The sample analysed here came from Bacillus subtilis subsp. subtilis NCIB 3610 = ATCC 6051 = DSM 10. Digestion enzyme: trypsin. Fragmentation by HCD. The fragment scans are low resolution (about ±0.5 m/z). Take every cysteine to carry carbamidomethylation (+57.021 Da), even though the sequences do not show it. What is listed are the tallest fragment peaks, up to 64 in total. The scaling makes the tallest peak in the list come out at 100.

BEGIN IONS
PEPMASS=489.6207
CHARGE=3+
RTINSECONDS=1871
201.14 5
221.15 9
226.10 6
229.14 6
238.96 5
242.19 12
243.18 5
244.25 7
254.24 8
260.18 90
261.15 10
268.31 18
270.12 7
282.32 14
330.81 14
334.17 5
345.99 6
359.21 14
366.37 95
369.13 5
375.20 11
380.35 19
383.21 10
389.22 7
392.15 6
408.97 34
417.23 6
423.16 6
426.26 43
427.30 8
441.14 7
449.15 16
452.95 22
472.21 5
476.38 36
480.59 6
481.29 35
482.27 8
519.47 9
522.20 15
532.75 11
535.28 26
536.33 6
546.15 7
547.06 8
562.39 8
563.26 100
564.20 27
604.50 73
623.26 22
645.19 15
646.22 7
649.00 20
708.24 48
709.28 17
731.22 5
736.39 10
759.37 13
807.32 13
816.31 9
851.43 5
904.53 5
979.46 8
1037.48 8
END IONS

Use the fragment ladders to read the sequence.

The precursor's neutral mass is 1465.840 Da, given m/z 489.6207 and charge 3+.

y ions, from the C-terminus, starting at water plus a proton (19.018):
y2 260.18: +241.16 = a gap that could be K/Q + L/I
y3 375.20: +115.02 = D
y(n) 708.24: +333.04 = a gap that could be F + W, or M(+15.99) + W
y(n) 807.32: +99.08 = V
y(n) 904.53: +97.21 = P
From the last y ion to the intact peptide (MH+): 562.32 = unidentified residues

The b-ion series, read from the N-terminus, with a start of 1.007 (one proton):
b(n) 270.12: +269.11 = a gap that could be L/I + R
b(n) 426.26: +156.14 = R
b(n) 563.26: +137.00 = H
b(n) 759.37: +196.11 = a gap that could be P + V
b(n) 816.31: +56.94 = G
b(n) 979.46: +163.15 = Y

b 979.46 plus y 375.20 differs from the neutral mass plus two protons by 113.19 = L/I

These singly charged ions give only part of the sequence: [269.11]RHPVGYLD[241.16]. Any L could be I.

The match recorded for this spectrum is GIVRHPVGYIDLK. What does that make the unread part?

The gap of 269.11 is GIV, calculated 269.174.
The gap of 241.16 is LK, calculated 241.179.
Whole peptide: calculated 1465.841 Da, measured 1465.840.

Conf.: near certain, 99%
Fragment annotation: a3 or y2-H2O 242.19, y2 260.18, b3 270.12, b5²⁺ 282.32, b6²⁺ 330.81, y3 375.20, b7²⁺ 380.35, b8²⁺ 408.97, b4 426.26, b4 isotope 427.30, y8²⁺ 452.95, b9-H2O²⁺ 481.29, a5 535.28, b5-NH3 546.15, b10²⁺ 547.06, b5 563.26, b5 isotope 564.20, b11²⁺ 604.50, y11²⁺ 649.00, y6 708.24, y6 isotope 709.28, b7 759.37, y7 807.32, b8 816.31, y8 904.53, b9 979.46